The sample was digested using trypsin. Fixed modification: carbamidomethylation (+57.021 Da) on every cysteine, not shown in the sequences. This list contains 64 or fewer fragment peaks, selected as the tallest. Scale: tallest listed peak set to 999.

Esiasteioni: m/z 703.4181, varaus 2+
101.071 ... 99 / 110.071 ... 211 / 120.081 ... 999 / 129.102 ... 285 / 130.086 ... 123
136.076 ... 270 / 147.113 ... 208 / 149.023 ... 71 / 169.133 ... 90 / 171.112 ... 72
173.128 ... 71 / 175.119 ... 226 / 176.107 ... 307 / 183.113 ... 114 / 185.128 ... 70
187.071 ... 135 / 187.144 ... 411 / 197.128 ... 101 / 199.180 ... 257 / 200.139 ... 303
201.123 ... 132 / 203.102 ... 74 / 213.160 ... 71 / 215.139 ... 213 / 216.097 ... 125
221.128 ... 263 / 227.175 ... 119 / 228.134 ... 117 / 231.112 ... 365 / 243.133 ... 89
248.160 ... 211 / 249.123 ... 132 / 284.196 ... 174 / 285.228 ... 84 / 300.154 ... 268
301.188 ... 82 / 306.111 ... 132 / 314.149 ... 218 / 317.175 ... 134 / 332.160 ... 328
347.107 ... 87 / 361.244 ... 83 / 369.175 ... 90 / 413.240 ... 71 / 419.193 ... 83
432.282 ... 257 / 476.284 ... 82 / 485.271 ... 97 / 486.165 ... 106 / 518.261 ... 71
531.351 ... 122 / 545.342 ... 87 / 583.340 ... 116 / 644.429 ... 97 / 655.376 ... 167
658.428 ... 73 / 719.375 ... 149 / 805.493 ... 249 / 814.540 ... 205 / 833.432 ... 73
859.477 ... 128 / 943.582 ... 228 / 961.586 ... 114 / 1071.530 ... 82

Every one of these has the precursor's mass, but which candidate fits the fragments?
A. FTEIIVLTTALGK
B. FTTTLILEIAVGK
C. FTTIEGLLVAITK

Answer: C
Ion types: b and y; matched: 2 for A, 2 for B and 9 for C.

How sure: firm
Matched peaks: 120.081 is imm F, 129.102 is y1-18, 130.086 is y1-17, 147.113 is y1, 221.128 is a2, 231.112 is b2-18, 248.160 is y2, 249.123 is b2, 284.196 is int(GLL), 300.154 is int(IEG), 332.160 is b3-18, 361.244 is y3, 413.240 is int(IEGL), 432.282 is y4, 531.351 is y5, 644.429 is y6, 814.540 is y8, 943.582 is y9